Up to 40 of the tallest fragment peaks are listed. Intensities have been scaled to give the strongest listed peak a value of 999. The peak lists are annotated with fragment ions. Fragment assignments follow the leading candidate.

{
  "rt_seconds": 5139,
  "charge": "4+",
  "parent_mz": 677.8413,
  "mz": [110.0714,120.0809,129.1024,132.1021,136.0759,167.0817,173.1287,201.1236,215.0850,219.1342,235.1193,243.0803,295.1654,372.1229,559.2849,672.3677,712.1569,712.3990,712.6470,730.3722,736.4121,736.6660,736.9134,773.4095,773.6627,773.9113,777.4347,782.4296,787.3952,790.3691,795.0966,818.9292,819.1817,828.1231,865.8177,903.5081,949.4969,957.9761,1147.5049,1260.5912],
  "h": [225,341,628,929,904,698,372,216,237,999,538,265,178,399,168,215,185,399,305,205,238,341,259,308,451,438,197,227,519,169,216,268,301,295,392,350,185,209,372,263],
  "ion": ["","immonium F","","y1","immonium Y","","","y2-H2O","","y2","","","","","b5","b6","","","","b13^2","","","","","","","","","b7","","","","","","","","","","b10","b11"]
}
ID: VSRSEIDMNDIKAFYQKMYGISL
Est. probability: 90%
Other candidates: none
Modified residues: none
Molecular formula: C120H190N30O37S2
Theoretical neutral mass: 2707.3350 Da
Precursor mass error: +0.4 ppm
Share of listed intensity explained: 36%
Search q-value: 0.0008
Residues the ladder does not order: V1-E5, M8-D10, K12-A13, F14-I21

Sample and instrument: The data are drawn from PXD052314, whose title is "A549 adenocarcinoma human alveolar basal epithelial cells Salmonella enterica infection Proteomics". The study covers Escherichia coli and Homo sapiens. The sample: strain: A549; material: cells. There was no protease digestion in this experiment. Instrument and fragmentation method: Orbitrap Exploris 480, HCD.